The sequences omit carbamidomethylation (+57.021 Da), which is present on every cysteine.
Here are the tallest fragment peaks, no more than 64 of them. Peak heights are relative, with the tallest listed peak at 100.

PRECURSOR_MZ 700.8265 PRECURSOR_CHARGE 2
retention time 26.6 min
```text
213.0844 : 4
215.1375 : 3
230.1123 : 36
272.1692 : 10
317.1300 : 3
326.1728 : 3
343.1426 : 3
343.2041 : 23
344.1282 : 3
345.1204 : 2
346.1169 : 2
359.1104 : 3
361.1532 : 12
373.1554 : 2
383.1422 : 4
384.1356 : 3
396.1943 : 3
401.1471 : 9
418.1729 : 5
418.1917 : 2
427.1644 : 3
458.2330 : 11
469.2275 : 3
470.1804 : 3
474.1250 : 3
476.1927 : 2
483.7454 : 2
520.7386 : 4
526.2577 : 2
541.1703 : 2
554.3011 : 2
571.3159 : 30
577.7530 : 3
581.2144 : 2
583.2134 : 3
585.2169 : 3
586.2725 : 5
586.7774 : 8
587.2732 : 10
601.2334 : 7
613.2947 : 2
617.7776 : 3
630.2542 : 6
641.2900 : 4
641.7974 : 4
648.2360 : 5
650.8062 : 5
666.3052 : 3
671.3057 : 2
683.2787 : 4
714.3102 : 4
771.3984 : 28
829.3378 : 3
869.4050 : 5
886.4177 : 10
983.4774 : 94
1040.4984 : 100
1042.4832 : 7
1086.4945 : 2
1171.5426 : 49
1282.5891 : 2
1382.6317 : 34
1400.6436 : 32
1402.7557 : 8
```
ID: TQMGPDAEIDAPR, 99%
Modifications: none; Cleavages seen: 9 of 12; Protein: Sensory/regulatory protein RpfC (CCNA_02752, A0A0H3CD08); Position in protein: 550-562; Order taken from the database: T1-Q2, A7-E8, P12-R13
Annotated peaks: b2-NH3+ at 213.0844 | b2+ at 230.1123 | y2+ at 272.1692 | b3-H2O+ at 343.1426 | y3+ at 343.2041 | b3-NH3+ at 344.1282 | b3+ at 361.1532 | b4-NH3+ at 401.1471 | b4+ at 418.1729 | y4+ at 458.2330 | y5+ at 571.3159 | y11-NH3++ at 577.7530 | y11++ at 586.2725 | b6+ at 630.2542 | y12-H2O++ at 641.2900 | y12-NH3++ at 641.7974 | b7-H2O+ at 683.2787 | y7+ at 771.3984 | y8-NH3+ at 869.4050 | y8+ at 886.4177 | y9+ at 983.4774 | y10+ at 1040.4984 | y11+ at 1171.5426 | parent+ at 1400.6436

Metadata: organism=Caulobacter vibrioides NA1000. Sample details: strain: NA1000; material: whole cells. The proteins underwent trypsin digestion. Analysis was carried out on timsTOF Pro.